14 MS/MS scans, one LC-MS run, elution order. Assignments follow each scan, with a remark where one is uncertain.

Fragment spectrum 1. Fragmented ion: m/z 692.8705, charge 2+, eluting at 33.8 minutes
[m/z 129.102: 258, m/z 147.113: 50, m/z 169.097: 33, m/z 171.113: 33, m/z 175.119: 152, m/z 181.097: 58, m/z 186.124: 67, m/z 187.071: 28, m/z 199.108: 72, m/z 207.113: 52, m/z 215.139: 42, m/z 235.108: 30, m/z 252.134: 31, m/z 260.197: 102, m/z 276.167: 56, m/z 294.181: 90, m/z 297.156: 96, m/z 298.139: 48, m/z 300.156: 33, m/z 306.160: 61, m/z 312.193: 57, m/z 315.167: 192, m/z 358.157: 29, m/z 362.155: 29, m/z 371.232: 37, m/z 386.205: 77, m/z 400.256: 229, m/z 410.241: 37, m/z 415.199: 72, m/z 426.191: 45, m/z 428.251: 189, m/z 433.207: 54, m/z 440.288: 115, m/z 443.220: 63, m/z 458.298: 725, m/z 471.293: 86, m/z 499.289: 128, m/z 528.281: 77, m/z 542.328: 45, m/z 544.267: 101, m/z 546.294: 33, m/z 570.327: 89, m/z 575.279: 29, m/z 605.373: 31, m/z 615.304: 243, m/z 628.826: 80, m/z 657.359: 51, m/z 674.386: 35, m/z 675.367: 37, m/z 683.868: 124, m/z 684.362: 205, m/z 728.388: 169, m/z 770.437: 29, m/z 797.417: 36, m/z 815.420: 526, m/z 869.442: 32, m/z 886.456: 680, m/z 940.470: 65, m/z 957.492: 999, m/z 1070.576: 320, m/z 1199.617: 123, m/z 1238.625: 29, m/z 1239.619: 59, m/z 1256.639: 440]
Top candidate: KGEIAASIATHMR
Match probability: 99%
Mods: none
Bonds covered: 12 of 12
Source protein: Protein SCO1 homolog, mitochondrial (SCO1, O75880)
Residues: 283-295
Residues the ladder does not order: none
Labelled peaks: y9 = 957.49; y8 = 886.46; y7 = 815.42; y12 = 1256.64; y10 = 1070.58; y5 = 615.30; a4 = 400.26; prec-NH3^2 = 684.36; b3 = 315.17; b4 = 428.25; y6 = 728.39; y1 = 175.12; b5 = 499.29; prec-H2O^2 = 683.87; y11 = 1199.62; y4 = 544.27; b3-H2O = 297.16; b6 = 570.33; a5 = 471.29; y12^2 = 628.83; b2 = 186.12; y9-NH3 = 940.47; y3 = 443.22; y2 = 306.16; y12-NH3 = 1239.62; b7 = 657.36; b3-NH3 = 298.14; a6 = 542.33; y3-NH3 = 426.19; b4-H2O = 410.24; y7-H2O = 797.42; internal GEI = 300.16; b2-NH3 = 169.10; y12-H2O = 1238.63; b8 = 770.44; internal GE = 187.07

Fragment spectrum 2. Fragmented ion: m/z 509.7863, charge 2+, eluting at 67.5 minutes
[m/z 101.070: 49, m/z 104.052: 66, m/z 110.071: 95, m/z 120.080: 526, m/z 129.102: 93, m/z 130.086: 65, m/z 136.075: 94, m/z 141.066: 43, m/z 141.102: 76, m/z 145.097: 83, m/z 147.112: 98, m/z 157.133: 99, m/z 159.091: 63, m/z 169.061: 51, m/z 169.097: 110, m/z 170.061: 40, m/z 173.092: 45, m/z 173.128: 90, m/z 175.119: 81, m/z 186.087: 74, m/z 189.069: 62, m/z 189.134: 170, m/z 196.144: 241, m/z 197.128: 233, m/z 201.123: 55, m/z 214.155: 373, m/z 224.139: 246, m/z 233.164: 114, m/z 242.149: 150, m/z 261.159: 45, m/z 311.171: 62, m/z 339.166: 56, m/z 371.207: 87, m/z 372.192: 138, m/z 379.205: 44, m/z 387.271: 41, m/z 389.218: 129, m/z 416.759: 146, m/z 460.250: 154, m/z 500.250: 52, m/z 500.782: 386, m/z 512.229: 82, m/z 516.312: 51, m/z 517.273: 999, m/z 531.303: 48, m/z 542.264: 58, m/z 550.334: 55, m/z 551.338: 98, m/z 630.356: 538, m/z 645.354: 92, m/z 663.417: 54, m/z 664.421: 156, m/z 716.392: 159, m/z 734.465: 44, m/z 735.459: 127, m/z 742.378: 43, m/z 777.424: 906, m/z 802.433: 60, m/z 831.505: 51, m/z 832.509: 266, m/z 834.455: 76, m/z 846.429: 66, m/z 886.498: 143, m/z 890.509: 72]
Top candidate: QLFLGGVDR[Methyl]
Match probability: 70%
Competing matches: QLFLGGVD[Methyl]R (20%)
The fragments leave the site open.
Source protein: ADP/ATP translocase 1 (SLC25A4, P12235)
Residues: 97-105
Labelled peaks (best match): y5 = 517.27; y7 = 777.42; y6 = 630.36; imm F = 120.08; prec-H2O^2 = 500.78; a2 = 214.16; b2-H2O = 224.14; y1 = 189.13; y4 = 460.25; b2 = 242.15; b3-NH3 = 372.19; b3 = 389.22; internal LF-CO = 233.16; b3-H2O = 371.21; y8 = 890.51; y5-NH3 = 500.25; a1 = 101.07; internal LF = 261.16

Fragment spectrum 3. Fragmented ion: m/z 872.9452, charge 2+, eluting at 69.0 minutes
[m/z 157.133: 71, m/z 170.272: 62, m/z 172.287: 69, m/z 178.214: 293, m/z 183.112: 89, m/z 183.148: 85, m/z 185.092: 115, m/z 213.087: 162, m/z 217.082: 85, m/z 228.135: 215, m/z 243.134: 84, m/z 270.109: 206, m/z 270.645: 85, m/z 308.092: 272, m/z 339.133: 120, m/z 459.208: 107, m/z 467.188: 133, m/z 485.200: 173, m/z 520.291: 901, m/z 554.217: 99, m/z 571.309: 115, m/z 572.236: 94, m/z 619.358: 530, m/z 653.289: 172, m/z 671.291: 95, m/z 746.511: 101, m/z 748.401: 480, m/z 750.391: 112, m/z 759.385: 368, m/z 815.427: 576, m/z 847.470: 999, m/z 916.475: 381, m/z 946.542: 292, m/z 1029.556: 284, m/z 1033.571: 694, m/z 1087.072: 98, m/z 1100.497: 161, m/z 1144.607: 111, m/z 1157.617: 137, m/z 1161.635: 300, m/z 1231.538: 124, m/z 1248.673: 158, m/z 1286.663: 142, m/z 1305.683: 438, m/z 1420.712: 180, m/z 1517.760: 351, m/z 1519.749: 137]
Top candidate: INPDGSQSVVEVPYAR[Methyl]
Match probability: 85%
Competing matches: something else (15%)
Mods: methylation on R16
Bonds covered: 11 of 15
Source protein: Protein canopy homolog 2 (CNPY2, Q9Y2B0)
Residues: 58-73
Residues the ladder does not order: I1-N2, P13-R16
Labelled peaks: y7 = 847.47; y4 = 520.29; y9 = 1033.57; y5 = 619.36; y6 = 748.40; y12 = 1305.68; y14^2 = 759.39; y14 = 1517.76; y10 = 1161.64; y8 = 946.54; b2 = 228.14; internal PDG = 270.11; y13 = 1420.71; internal PDGSQ = 485.20; internal PD = 213.09; y11 = 1248.67; internal PD-CO = 185.09; y10-NH3 = 1144.61; internal PDGSQS = 572.24

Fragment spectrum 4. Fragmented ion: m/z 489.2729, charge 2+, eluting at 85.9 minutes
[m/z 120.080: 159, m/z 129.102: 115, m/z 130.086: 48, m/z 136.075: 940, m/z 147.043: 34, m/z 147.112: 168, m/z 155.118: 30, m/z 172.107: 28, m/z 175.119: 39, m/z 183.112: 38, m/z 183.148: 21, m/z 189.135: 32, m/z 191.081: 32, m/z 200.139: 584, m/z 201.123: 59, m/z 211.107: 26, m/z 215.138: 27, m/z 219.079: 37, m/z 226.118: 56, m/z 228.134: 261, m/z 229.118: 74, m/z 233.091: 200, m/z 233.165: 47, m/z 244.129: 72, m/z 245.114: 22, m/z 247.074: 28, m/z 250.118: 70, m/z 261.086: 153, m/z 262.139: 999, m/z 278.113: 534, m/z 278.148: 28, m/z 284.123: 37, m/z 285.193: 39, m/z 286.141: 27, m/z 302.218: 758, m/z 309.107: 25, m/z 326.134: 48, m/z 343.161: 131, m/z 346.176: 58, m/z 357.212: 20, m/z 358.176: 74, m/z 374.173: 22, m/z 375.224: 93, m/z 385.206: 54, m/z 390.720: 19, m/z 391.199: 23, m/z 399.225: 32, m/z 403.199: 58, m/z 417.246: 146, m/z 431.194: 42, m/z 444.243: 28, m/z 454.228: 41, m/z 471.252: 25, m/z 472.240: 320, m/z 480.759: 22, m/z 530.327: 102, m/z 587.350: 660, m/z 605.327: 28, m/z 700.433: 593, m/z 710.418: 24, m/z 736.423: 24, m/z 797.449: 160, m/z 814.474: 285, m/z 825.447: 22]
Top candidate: YNLGLDLR[Methyl]
Match probability: 90%
Mods: methylation on R8
Bonds covered: 7 of 7
Residues the ladder does not order: none
Labelled peaks: imm Y = 136.08; y2 = 302.22; y5 = 587.35; y6 = 700.43; internal NL-CO = 200.14; b2 = 278.11; y7 = 814.47; internal NL = 228.13; y7-NH3 = 797.45; b2-NH3 = 261.09; y3 = 417.25; y4 = 530.33; internal LD = 229.12; a2 = 250.12; internal LD-CO = 201.12; b4-NH3 = 431.19; y2-NH3 = 285.19; y7-NH3^2 = 399.23; y1 = 189.14; y1-NH3 = 172.11; internal GLD = 286.14; b3 = 391.20; prec-NH3^2 = 480.76; b3-NH3 = 374.17

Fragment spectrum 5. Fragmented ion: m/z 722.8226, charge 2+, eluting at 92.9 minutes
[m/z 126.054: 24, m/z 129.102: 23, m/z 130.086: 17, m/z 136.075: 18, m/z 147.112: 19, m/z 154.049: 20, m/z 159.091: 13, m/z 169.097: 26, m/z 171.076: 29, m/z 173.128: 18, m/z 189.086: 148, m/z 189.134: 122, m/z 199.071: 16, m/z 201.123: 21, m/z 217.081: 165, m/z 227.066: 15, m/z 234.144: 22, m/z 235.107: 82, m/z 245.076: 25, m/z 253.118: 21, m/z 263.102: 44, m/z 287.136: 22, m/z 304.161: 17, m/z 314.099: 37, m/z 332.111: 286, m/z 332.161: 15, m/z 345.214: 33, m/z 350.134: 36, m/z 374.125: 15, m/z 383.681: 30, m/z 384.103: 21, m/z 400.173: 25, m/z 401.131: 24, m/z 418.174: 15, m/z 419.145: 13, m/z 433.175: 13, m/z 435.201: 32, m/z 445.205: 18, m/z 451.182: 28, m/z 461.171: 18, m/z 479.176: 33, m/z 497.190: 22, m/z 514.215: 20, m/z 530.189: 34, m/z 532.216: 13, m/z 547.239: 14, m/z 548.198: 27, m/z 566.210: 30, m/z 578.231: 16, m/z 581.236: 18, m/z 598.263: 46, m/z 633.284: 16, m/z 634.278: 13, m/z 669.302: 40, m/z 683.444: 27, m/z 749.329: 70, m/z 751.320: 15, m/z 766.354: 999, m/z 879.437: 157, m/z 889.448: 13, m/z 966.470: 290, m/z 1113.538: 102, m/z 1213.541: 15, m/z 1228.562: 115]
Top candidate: SEDFSLPAYMDR[Methyl]
Match probability: 90%
Mods: methylation on R12
Bonds covered: 10 of 11
Source protein: Cytochrome c oxidase subunit 4 isoform 1, mitochondrial (COX4I1, P13073)
Residues: 30-41
Residues the ladder does not order: S1-E2
Labelled peaks: y6 = 766.35; y8 = 966.47; b3 = 332.11; b2 = 217.08; y7 = 879.44; a2 = 189.09; y1 = 189.13; y10 = 1228.56; y9 = 1113.54; internal FS = 235.11; y6-NH3 = 749.33; y4 = 598.26; internal DF = 263.10; y5 = 669.30; b3-H2O = 314.10; internal DFS = 350.13; b4 = 479.18; y3 = 435.20; y6^2 = 383.68; b5 = 566.21; a4 = 451.18; b5-H2O = 548.20; internal PA = 169.10; internal ED = 245.08; y2-NH3 = 287.14; internal SL = 201.12; internal SL-CO = 173.13; y4-NH3 = 581.24; b4-H2O = 461.17; imm Y = 136.08; y2 = 304.16; b2-H2O = 199.07; internal PAYMD = 578.23; internal PAY = 332.16; internal ED-H2O = 227.07; y3-NH3 = 418.17

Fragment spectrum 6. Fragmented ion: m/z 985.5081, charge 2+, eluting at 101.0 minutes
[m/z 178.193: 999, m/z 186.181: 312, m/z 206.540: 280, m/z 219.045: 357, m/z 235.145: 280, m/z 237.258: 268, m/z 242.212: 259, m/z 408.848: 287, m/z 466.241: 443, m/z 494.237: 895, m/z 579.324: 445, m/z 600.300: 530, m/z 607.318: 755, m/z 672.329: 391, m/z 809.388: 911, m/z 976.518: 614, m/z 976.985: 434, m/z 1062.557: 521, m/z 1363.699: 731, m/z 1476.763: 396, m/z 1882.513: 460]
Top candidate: VEQHIQDIVVHYTFNK
Match probability: 90%
Mods: none
Bonds covered: 5 of 15
Source protein: Dolichyl-diphosphooligosaccharide--protein glycosyltransferase subunit 1 (RPN1, P04843)
Residues: 417-432
Residues the ladder does not order: V1-H4, Q6-V9, Y12-K16
Labelled peaks: y6 = 809.39; b4 = 494.24; b5 = 607.32; y11 = 1363.70; prec-H2O^2 = 976.52; b9 = 1062.56; a5 = 579.32; a4 = 466.24; prec-NH3^2 = 976.99; y12 = 1476.76; y5 = 672.33

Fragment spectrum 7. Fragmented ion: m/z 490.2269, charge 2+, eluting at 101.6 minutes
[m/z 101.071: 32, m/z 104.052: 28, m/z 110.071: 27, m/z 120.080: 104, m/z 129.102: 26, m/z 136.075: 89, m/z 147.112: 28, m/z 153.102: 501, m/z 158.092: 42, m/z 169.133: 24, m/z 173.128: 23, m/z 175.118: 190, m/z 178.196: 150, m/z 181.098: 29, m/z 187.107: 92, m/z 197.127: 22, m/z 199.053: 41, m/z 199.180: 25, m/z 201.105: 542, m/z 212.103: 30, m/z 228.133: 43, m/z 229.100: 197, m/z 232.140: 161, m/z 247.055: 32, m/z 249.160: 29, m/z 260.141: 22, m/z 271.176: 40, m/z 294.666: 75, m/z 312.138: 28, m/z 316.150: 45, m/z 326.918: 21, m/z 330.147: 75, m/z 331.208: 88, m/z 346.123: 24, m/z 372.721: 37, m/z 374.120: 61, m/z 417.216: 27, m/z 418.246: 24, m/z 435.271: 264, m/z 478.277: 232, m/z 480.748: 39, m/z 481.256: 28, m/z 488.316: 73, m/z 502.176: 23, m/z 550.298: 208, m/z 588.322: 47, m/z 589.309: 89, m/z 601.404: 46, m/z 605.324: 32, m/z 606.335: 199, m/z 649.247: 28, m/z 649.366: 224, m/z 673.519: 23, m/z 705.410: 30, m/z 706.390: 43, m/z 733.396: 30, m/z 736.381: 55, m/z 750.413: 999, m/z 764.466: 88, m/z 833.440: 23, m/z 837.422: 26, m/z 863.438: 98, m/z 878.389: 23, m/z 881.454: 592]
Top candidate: C[Pyro-carbamidomethyl]MVQFVGR
Match probability: 75%
Competing matches: something else (25%)
Labelled peaks: y4 = 478.28; y5 = 606.34; y1 = 175.12; y2 = 232.14; imm F = 120.08; y5-NH3 = 589.31; y3 = 331.21; b3 = 374.12; y1-NH3 = 158.09; imm Q = 101.07; a2 = 247.06; y6 = 705.41; imm M = 104.05; b5 = 649.25; a3 = 346.12; b4 = 502.18

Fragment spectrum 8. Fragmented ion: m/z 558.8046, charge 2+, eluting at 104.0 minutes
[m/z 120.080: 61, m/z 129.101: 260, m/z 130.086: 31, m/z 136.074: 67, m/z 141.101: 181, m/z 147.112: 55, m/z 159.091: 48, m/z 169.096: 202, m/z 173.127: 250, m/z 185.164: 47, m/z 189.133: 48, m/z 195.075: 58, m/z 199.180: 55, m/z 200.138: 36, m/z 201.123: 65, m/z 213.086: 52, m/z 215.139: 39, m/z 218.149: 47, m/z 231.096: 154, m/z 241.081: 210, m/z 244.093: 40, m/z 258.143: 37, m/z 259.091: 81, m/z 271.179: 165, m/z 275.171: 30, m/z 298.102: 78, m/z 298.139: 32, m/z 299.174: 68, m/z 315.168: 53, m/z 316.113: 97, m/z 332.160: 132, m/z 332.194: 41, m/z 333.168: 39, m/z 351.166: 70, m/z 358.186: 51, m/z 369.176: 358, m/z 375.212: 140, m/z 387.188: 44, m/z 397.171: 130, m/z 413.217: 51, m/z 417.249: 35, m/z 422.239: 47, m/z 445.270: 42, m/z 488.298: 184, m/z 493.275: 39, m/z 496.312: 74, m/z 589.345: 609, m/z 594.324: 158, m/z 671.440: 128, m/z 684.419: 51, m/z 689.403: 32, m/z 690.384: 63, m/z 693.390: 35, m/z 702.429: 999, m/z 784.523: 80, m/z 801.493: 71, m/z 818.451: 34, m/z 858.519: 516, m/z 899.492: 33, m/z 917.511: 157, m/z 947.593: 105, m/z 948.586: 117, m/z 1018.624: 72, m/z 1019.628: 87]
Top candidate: EEGVLTLWR[Methyl]
Match probability: 90%
Mods: methylation on R9
Bonds covered: 7 of 8
Source protein: Mitochondrial 2-oxoglutarate/malate carrier protein (SLC25A11, Q02978)
Residues: 174-182
Residues the ladder does not order: none
Labelled peaks: y5 = 702.43; y4 = 589.35; y7 = 858.52; b2-H2O = 241.08; y3 = 488.30; a2 = 231.10; y2 = 375.21; b4-H2O = 397.17; b3 = 316.11; b2 = 259.09; b3-H2O = 298.10; y6 = 801.49; y5-H2O = 684.42; y2-NH3 = 358.19; y1 = 189.13; imm W = 159.09; internal LT = 215.14

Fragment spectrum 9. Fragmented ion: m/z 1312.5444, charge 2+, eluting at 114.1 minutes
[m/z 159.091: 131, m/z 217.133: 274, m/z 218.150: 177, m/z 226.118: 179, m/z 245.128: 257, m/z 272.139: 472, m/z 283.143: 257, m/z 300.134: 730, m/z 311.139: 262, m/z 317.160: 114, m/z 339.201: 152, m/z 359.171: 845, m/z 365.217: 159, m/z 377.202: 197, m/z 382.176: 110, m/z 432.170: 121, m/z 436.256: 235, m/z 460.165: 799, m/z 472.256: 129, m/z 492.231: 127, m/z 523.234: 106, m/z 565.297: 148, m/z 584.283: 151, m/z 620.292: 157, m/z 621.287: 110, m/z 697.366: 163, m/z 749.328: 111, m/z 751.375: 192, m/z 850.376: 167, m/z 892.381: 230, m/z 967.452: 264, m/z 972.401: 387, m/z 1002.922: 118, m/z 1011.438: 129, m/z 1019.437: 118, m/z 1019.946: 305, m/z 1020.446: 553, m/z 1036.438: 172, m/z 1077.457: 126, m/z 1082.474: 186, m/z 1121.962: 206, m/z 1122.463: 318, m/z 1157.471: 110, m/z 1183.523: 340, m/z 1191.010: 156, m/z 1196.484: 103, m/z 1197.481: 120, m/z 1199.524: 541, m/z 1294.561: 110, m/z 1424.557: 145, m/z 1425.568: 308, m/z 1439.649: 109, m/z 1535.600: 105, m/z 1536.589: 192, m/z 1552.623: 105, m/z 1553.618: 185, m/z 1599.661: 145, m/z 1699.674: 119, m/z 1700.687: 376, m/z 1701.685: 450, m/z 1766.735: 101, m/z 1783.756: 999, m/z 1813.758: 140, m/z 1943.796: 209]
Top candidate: FYAPW[Oxidation]C[Carbamidomethyl]PSC[Carbamidomethyl]QQTDSEWEAFAK
Match probability: 50%
Competing matches: FYAP[Oxidation]WC[Carbamidomethyl]PSC[Carbamidomethyl]QQTDSEWEAFAK (25%); something else (25%)
The fragments leave the site open.
Labelled peaks (best match): y15 = 1783.76; internal PW[Oxidation]C[Carbamidomethyl] = 460.17; y16^2 = 972.40; y10 = 1183.52; y18^2+i = 1122.46; y8 = 967.45; b2 = 311.14; a2 = 283.14; y4 = 436.26; y15^2 = 892.38; y16 = 1943.80; y18^2 = 1121.96; y6 = 751.38; y9 = 1082.47; y2 = 218.15; y3 = 365.22; y5 = 565.30; y13 = 1599.66; imm W = 159.09; internal QTDS = 432.17; b3 = 382.18; y11-NH3 = 1294.56; y19^2 = 1157.47; y12 = 1439.65; y15-NH3 = 1766.74

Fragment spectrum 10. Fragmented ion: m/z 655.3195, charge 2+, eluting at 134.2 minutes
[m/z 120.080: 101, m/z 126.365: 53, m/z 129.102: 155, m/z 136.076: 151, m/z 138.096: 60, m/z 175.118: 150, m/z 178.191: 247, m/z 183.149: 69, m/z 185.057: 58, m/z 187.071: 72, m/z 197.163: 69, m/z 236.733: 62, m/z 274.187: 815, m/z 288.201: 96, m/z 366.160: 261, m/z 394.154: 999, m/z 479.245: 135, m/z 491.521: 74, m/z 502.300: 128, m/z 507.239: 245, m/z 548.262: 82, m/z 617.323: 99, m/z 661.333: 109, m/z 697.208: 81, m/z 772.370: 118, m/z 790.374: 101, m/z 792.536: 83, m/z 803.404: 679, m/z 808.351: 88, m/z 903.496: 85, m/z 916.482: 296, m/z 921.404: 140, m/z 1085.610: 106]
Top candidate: C[Pyro-carbamidomethyl]LHIWDLDVR
Match probability: 70%
Competing matches: something else (30%)
Labelled peaks: b3 = 394.15; y2 = 274.19; y6 = 803.40; y7 = 916.48; a3 = 366.16; b4 = 507.24; y1 = 175.12; a4 = 479.25; y4 = 502.30; y5 = 617.32; b6 = 808.35

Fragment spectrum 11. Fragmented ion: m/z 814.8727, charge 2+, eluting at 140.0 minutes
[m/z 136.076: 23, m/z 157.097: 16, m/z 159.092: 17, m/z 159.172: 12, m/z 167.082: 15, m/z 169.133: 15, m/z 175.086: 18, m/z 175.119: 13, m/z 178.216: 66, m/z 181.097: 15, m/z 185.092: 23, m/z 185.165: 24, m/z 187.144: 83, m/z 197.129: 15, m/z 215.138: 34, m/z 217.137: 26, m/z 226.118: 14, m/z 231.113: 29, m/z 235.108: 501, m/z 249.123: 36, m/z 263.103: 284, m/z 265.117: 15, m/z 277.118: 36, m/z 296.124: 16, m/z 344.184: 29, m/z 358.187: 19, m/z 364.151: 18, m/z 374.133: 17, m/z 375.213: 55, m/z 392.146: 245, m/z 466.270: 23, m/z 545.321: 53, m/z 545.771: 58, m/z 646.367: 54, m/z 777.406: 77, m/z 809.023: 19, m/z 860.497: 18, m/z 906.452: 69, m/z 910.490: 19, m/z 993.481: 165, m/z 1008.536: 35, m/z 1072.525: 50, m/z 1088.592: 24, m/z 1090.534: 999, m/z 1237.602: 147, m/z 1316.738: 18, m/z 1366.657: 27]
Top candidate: DFEFPSEMTGIWR[Methyl]
Match probability: 60%
Competing matches: something else (40%)
Labelled peaks: y9 = 1090.53; a2 = 235.11; b2 = 263.10; b3 = 392.15; y8 = 993.48; y10 = 1237.60; y6 = 777.41; y7 = 906.45; y9^2 = 545.77; y2 = 375.21; y5 = 646.37; y4 = 545.32; y9-H2O = 1072.53; internal FE = 277.12; internal FE-CO = 249.12; y11 = 1366.66; internal PS = 185.09; y2-NH3 = 358.19; a3 = 364.15; imm W = 159.09; b3-H2O = 374.13; internal PS-CO = 157.10; internal PS-H2O = 167.08

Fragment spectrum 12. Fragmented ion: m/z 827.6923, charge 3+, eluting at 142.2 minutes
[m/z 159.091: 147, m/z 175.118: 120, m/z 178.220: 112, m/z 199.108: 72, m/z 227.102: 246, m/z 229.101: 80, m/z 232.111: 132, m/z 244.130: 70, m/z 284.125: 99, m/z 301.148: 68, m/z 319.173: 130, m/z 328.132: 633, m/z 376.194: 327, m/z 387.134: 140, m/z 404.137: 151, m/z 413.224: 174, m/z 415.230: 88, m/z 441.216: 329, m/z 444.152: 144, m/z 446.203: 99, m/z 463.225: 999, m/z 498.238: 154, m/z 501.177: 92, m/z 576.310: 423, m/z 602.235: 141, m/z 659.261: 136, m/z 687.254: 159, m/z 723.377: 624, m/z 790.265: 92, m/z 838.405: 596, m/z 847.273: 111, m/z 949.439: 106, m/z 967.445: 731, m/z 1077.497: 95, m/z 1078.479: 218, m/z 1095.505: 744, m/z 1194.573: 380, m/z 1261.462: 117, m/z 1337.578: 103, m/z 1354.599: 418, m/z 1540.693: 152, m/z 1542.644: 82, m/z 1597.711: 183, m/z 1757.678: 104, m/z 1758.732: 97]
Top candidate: C[Pyro-carbamidomethyl]LALGPEC[Carbamidomethyl]GWC[Carbamidomethyl]VQEDFISGGSR
Match probability: 70%
Competing matches: something else (30%)
Labelled peaks: y5 = 463.23; y10 = 1095.51; y9 = 967.45; b3 = 328.13; y7 = 723.38; y8 = 838.41; y6 = 576.31; y12 = 1354.60; y11 = 1194.57; b4 = 441.22; y4 = 376.19; internal PE = 227.10; y10-NH3 = 1078.48; y14 = 1597.71; a4 = 413.22; b5 = 498.24; y13 = 1540.69; internal C[Carbamidomethyl]GW = 404.14; imm W = 159.09; internal GPEC[Carbamidomethyl] = 444.15; internal PEC[Carbamidomethyl] = 387.13; y3 = 319.17; y1 = 175.12; y9-H2O = 949.44; y12-NH3 = 1337.58; y5-NH3 = 446.20; internal GPE = 284.13; y10-H2O = 1077.50; internal PEC[Carbamidomethyl]GWC[Carbamidomethyl] = 790.27; a2 = 229.10; internal PE-CO = 199.11

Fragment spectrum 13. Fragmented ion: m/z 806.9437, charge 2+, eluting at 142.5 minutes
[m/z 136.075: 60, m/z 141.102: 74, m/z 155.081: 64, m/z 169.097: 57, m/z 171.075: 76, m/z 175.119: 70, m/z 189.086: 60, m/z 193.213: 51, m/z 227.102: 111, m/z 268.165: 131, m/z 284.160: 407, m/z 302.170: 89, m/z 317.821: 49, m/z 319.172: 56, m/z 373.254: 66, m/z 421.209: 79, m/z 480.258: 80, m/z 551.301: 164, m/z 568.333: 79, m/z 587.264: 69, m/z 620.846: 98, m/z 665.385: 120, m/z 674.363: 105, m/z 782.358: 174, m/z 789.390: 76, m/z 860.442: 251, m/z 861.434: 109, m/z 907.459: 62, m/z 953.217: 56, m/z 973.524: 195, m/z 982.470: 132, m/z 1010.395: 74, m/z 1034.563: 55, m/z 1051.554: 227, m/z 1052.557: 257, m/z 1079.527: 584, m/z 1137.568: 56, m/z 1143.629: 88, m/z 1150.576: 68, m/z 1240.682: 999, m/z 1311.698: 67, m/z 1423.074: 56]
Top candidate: none found

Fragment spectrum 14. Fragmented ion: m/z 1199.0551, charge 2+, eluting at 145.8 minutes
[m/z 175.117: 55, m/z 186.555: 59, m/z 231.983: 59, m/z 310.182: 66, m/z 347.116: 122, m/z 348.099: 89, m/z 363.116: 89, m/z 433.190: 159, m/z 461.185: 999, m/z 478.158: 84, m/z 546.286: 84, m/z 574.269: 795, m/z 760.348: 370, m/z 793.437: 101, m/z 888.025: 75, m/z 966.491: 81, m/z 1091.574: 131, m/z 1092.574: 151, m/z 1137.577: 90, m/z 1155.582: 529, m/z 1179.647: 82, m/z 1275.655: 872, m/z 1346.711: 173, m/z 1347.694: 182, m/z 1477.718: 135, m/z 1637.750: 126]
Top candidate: C[Pyro-carbamidomethyl]GFLLWC[Carbamidomethyl]MAPSPSNGAELLYK
Match probability: 70%
Competing matches: something else (30%)
Labelled peaks: b4 = 461.19; y12 = 1275.66; b5 = 574.27; b6 = 760.35; y13 = 1346.71; a4 = 433.19; y10+i = 1092.57; y14 = 1477.72; y10 = 1091.57; y15 = 1637.75; internal WC[Carbamidomethyl] = 347.12; y7 = 793.44; b3 = 348.10; internal C[Carbamidomethyl]MA = 363.12; y10^2 = 546.29; internal WC[Carbamidomethyl]M = 478.16; y2 = 310.18

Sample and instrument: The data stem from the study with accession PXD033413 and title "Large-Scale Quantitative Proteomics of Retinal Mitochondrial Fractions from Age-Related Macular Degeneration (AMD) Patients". Sample: Homo sapiens. RPE pellets freeze/thawed, differential centrifugation to organelle-enriched fraction; surfactant cocktail extraction, precipitation, on-pellet tryptic digestion; nano-LC (65 cm C18, 180 min) Orbitrap Fusion Lumos DDA, HCD, 240k MS1 (IonStar label-free). Experimental condition: material: retinal pigment epithelium, organelle-enriched fraction; clinical group: early AMD (Minnesota Grading System stage 2). Protease: trypsin. Spectrometer: Orbitrap Fusion Lumos.